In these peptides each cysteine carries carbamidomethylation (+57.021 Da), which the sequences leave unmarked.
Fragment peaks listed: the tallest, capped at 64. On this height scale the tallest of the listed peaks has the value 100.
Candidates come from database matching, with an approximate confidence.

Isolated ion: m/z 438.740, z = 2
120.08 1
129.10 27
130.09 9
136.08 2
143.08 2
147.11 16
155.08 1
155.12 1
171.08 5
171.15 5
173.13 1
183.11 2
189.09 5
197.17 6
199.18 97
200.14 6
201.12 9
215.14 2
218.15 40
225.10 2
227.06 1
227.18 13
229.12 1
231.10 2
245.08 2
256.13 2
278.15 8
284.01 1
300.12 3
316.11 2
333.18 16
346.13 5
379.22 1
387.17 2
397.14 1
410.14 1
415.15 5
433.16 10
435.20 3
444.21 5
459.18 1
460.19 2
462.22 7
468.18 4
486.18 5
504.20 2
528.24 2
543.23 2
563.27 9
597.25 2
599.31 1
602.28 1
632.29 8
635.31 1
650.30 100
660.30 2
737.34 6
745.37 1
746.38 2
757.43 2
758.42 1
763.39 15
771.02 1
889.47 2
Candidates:
1. IISTEDAK, almost certain, 99%
Modified residues: none; Molecular formula: C37H65N9O15; Backbone bonds with an ion: 7 of 7; Neutral mass: 875.465 Da; Residues the ladder does not order: none
Interpreted peaks:
120.08 1 unassigned
129.10 27 y1-H2O
130.09 9 y1-NH3
136.08 2 unassigned
143.08 2 unassigned
147.11 16 y1
155.08 1 unassigned
155.12 1 unassigned
171.08 5 int(ST-H2O)
171.15 5 unassigned
173.13 1 unassigned
183.11 2 unassigned
189.09 5 int(ST)
197.17 6 unassigned
199.18 97 a2
200.14 6 y2-H2O
201.12 9 y2-NH3
215.14 2 unassigned
218.15 40 y2
225.10 2 unassigned
227.06 1 int(ED-H2O)
227.18 13 b2
229.12 1 unassigned
231.10 2 int(TE)
245.08 2 int(ED)
256.13 2 unassigned
278.15 8 unassigned
284.01 1 unassigned
300.12 3 unassigned
316.11 2 int(EDA)
333.18 16 y3
346.13 5 int(TED)
379.22 1 unassigned
387.17 2 unassigned
397.14 1 unassigned
410.14 1 unassigned
415.15 5 unassigned
433.16 10 int(STED)
435.20 3 unassigned
444.21 5 y4-H2O
459.18 1 unassigned
460.19 2 unassigned
462.22 7 y4
468.18 4 unassigned
486.18 5 unassigned
504.20 2 unassigned
528.24 2 unassigned
543.23 2 unassigned
563.27 9 y5
597.25 2 unassigned
599.31 1 unassigned
602.28 1 unassigned
632.29 8 y6-H2O
635.31 1 unassigned
650.30 100 y6
660.30 2 unassigned
737.34 6 unassigned
745.37 1 y7-H2O
746.38 2 unassigned
757.43 2 unassigned
758.42 1 unassigned
763.39 15 y7
771.02 1 unassigned
889.47 2 unassigned

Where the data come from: The biological source of the sample is Homo sapiens. The fragmentation method was HCD.